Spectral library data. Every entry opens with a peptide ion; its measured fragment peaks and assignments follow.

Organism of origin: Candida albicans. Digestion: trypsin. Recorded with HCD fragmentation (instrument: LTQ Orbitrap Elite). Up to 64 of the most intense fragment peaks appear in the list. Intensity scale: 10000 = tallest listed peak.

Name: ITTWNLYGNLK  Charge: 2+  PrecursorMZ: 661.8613
[101.072, 1830]
[102.056, 1664]
[110.072, 5781]
[120.082, 5215]
[127.124, 1890]
[129.103, 6021] <y1-18>
[130.066, 1859]
[130.087, 2148] <y1-17>
[132.082, 1129]
[136.076, 4678] <Y immonium>
[142.123, 1252]
[145.098, 2720]
[147.114, 3936] <y1>
[155.083, 2510]
[155.119, 8179]
[159.092, 6021] <W immonium>
[173.093, 2673]
[173.129, 1082]
[175.120, 1821]
[183.114, 10000]
[187.145, 5791] <a2>
[197.130, 2781] <b2-18>
[199.109, 1273]
[199.182, 1284]
[201.088, 3140]
[201.124, 2329]
[212.104, 1626]
[215.140, 3662] <b2>
[226.120, 2385]
[227.104, 1137]
[228.135, 1223]
[229.119, 2456]
[243.135, 2284]
[251.116, 2094]
[260.141, 1278]
[260.198, 1499] <y2>
[267.116, 1737]
[279.110, 3057]
[282.182, 2954]
[297.194, 1081]
[298.176, 1622] <b3-18>
[300.158, 1202]
[314.173, 2532]
[330.131, 2294]
[338.183, 1199]
[350.148, 2678]
[362.206, 1246]
[369.178, 1404]
[411.226, 1478]
[431.264, 1611] <y4>
[443.216, 1388]
[513.256, 1521]
[576.303, 6782]
[583.335, 1086]
[594.327, 2059] <y5>
[706.392, 1429]
[707.409, 1801] <y6>
[821.457, 2418] <y7>
[827.417, 2542]
[926.486, 1086]
[1007.536, 1129] <y8>
[1054.546, 1169]
[1111.562, 1205]
[1151.598, 9897]
Assignment confidence: 0.99

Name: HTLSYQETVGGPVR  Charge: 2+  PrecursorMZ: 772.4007
[110.072, 10000] <H immonium>
[112.088, 299] <R-17 immonium>
[129.103, 849]
[136.076, 275] <Y immonium>
[138.067, 363]
[147.114, 276]
[156.078, 318]
[158.093, 365] <y1-17>
[166.098, 1196]
[175.120, 2573] <y1>
[187.145, 659] <int(TL-28)>
[194.094, 444]
[195.089, 1593]
[199.182, 334]
[211.121, 1201] <a2>
[215.140, 393] <int(TL)>
[218.151, 550]
[221.104, 764] <b2-18>
[227.176, 542]
[239.115, 6377] <b2>
[244.168, 405]
[290.163, 1653]
[306.195, 264]
[308.174, 660]
[310.215, 275]
[313.190, 269]
[316.179, 596]
[317.193, 346]
[328.225, 462]
[330.167, 390] <int(ETV)>
[333.180, 445]
[334.189, 383] <b3-18>
[352.200, 550] <b3>
[354.216, 484] <y3-17>
[371.243, 245] <y3>
[385.212, 297]
[389.253, 2091]
[421.223, 467] <b4-18>
[428.262, 330] <y4>
[439.235, 293] <b4>
[468.254, 580] <y5-17>
[485.286, 1063] <y5>
[547.313, 499]
[584.356, 372] <y6>
[586.327, 244]
[685.401, 927] <y7>
[741.385, 401]
[754.891, 296]
[756.431, 781]
[763.395, 3932] <prec-18(2+)>
[790.373, 282]
[814.445, 1035] <y8>
[924.488, 313] <y9-18>
[925.475, 251] <y9-17>
[942.502, 1091] <y9>
[960.474, 699]
[1105.570, 1261] <y10>
[1174.590, 301] <y11-18>
[1192.603, 3169] <y11>
[1305.687, 3731] <y12>
[1388.706, 346] <y13-18>
[1406.740, 2439] <y13>
[1416.732, 856]
[1417.705, 917]
Assignment confidence: 0.99

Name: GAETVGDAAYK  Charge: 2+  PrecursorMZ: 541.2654
[101.072, 8765] <a2>
[102.056, 6919] <E immonium>
[110.072, 3357]
[129.067, 8740] <b2>
[129.103, 5557] <y1-18>
[130.087, 5889] <y1-17>
[136.076, 2444] <Y immonium>
[140.071, 922]
[141.067, 773]
[147.114, 8628] <y1>
[173.130, 1414]
[183.114, 847]
[185.093, 1327]
[186.089, 1249]
[195.078, 738]
[196.146, 1807]
[197.130, 2620]
[205.048, 1504]
[210.089, 769]
[213.088, 2805] <int(ET-18)>
[214.156, 2357]
[224.141, 953]
[228.099, 1045]
[231.099, 1472] <int(ET)>
[233.079, 696]
[244.094, 2522] <int(GDA)>
[246.183, 1263]
[258.110, 2466] <b3>
[266.159, 1298]
[284.174, 2410]
[287.136, 916]
[292.167, 725] <y2-18>
[310.107, 673]
[310.178, 5000] <y2>
[315.132, 2939] <int(GDAA)>
[318.178, 953]
[327.625, 828]
[341.148, 2717] <b4-18>
[359.157, 1224] <b4>
[381.216, 2151] <y3>
[395.201, 754]
[413.214, 662]
[452.254, 2898] <y4>
[478.196, 756]
[518.296, 1219]
[532.285, 1410]
[567.280, 779] <y5>
[580.196, 899]
[624.303, 10000] <y6>
[637.214, 1043]
[649.335, 689]
[654.245, 997]
[723.372, 4231] <y7>
[763.377, 975]
[765.277, 2739]
[769.385, 876]
[780.391, 1035]
[808.314, 1120]
[824.421, 3684] <y8>
[836.311, 3130]
[840.422, 1595]
[907.378, 715]
[935.437, 969]
[953.471, 1199] <y9>
Assignment confidence: 0.99

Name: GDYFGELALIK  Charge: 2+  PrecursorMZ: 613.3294
[101.072, 807]
[102.056, 884] <E immonium>
[104.054, 1076]
[110.072, 1509]
[115.088, 465]
[119.050, 470]
[120.082, 8657] <F immonium>
[127.051, 547]
[129.103, 1976] <y1-18>
[130.087, 1298] <y1-17>
[132.082, 859]
[136.077, 10000] <Y immonium>
[141.103, 444]
[143.082, 679]
[143.119, 1342]
[145.062, 555] <a2>
[147.114, 2451] <y1>
[157.134, 428]
[159.077, 520]
[159.093, 1556]
[171.114, 1871]
[173.057, 609] <b2>
[173.130, 587]
[175.120, 1251]
[183.114, 615]
[185.130, 430]
[185.166, 2225]
[187.072, 541]
[187.145, 821]
[197.130, 786]
[199.182, 922]
[200.141, 631]
[201.124, 891]
[205.098, 432]
[213.088, 578]
[213.161, 959]
[214.120, 585]
[215.140, 2020]
[218.152, 430]
[228.136, 847]
[242.152, 795]
[243.133, 625]
[244.168, 556]
[260.199, 719] <y2>
[261.161, 529]
[267.150, 799]
[283.146, 663]
[289.161, 511]
[300.157, 526] <int(GEL)>
[336.121, 754] <b3>
[371.197, 695] <int(GELA)>
[445.245, 435]
[484.279, 439]
[485.286, 1169]
[492.287, 916]
[586.338, 828]
[667.413, 485]
[702.346, 545]
[743.470, 1368] <y7>
[756.442, 2406]
[886.505, 439]
[890.543, 656] <y8>
[910.492, 602]
[934.507, 990]
Assignment confidence: 0.99

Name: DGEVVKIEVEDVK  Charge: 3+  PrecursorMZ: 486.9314
[101.072, 1144]
[102.056, 1926] <E immonium>
[110.072, 1438]
[120.082, 10000]
[127.051, 626]
[129.103, 6230] <y1-18>
[130.087, 1658] <y1-17>
[136.077, 5259]
[141.103, 498]
[143.119, 1454]
[145.062, 867] <a2>
[147.114, 3318] <y1>
[157.134, 1599]
[159.093, 1509]
[162.092, 659]
[171.114, 778]
[171.150, 671]
[173.057, 1024] <b2>
[173.129, 1545]
[175.120, 1501]
[183.114, 593]
[183.150, 768]
[185.130, 1484]
[185.166, 528]
[191.083, 1338]
[197.130, 542]
[199.182, 698]
[201.125, 1279]
[207.114, 1815]
[215.140, 1008]
[228.172, 639] <y2-18>
[229.120, 746]
[235.108, 839]
[243.134, 570]
[246.182, 1870] <y2>
[286.141, 1130]
[302.099, 752] <b3>
[310.178, 879]
[322.155, 510]
[346.185, 647]
[348.190, 1181]
[390.215, 540]
[459.280, 842]
[477.233, 869]
[480.279, 507] <y8(2+)>
[489.261, 671]
[505.242, 511]
[507.272, 610]
[572.358, 606]
[574.290, 766]
[589.327, 499] <y5>
[590.320, 1071]
[620.271, 555]
[621.273, 674]
[622.295, 845]
[647.355, 1444]
[687.373, 605]
[718.362, 681] <y6>
[737.387, 1307]
[786.444, 687]
[800.467, 733]
[807.352, 577]
[824.424, 951]
[831.450, 994] <y7>
Assignment confidence: 0.99